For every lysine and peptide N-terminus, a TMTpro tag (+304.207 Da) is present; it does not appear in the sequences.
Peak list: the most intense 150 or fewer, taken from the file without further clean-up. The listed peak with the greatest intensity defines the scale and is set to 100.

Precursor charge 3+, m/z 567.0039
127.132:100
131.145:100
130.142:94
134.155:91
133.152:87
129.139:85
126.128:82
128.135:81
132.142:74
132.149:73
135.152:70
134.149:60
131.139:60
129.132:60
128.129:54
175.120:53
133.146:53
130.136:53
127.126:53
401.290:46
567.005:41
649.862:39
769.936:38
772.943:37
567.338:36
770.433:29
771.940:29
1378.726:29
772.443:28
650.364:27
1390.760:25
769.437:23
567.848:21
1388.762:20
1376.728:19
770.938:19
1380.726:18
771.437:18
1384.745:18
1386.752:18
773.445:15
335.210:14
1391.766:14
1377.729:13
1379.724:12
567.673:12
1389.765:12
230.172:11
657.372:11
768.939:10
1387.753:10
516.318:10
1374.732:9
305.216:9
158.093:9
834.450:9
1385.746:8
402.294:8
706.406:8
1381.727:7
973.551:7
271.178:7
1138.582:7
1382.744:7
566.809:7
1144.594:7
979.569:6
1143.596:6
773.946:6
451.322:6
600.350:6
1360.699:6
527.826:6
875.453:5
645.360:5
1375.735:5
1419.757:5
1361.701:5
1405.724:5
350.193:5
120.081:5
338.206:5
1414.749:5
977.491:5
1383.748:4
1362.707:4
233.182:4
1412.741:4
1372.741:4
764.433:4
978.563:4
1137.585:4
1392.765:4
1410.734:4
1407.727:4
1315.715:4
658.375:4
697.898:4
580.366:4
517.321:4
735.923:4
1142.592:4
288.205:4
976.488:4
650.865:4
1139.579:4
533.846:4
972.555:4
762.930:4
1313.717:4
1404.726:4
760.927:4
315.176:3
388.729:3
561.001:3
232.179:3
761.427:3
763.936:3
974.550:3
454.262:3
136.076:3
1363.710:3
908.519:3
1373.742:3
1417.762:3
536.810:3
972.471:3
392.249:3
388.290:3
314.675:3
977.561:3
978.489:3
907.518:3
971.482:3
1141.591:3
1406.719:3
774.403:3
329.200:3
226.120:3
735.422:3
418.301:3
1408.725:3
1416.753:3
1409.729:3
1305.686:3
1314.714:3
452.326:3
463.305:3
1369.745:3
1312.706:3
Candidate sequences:
  SKTEEDILR - near certain
Mods: only the fixed ones
Calculated monoisotopic mass: 1697.9809 Da
Matched intensity: 66%
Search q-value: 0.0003
Protein's organism: Mus musculus
Labelled peaks:
  126.128 tag reporter
  127.126 tag reporter
  127.132 tag reporter
  128.129 tag reporter
  128.135 tag reporter
  129.132 tag reporter
  129.139 tag reporter
  130.136 tag reporter
  130.142 tag reporter
  131.139 tag reporter
  131.145 tag reporter
  132.142 tag reporter
  132.149 tag reporter
  133.146 tag reporter
  133.152 tag reporter
  134.149 tag reporter
  134.155 tag reporter
  135.152 tag reporter
  158.093 y(1)-17
  175.120 y(1)
  271.178 y(2)-17
  288.205 y(2)
  305.216 intact tag
  314.675 y(5)-17^2+
  392.249 b(1)
  401.290 y(3)
  402.294 y(3) iso1
  463.305 b(3)^2+
  516.318 y(4)
  517.321 y(4) iso1
  527.826 b(4)^2+
  561.001 parent-18^3+
  567.005 parent^3+
  567.338 parent^3+ iso1
  567.673 parent^3+ iso2
  645.360 y(5)
  649.862 b(6)^2+
  650.364 b(6)^2+ iso1
  650.865 b(6)^2+ iso2
  706.406 b(7)^2+
  774.403 y(6)
  875.453 y(7)

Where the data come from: The analysed material came from Mus musculus. Protease: trypsin. The spectra come from Orbitrap Exploris 480, and fragmentation was by HCD.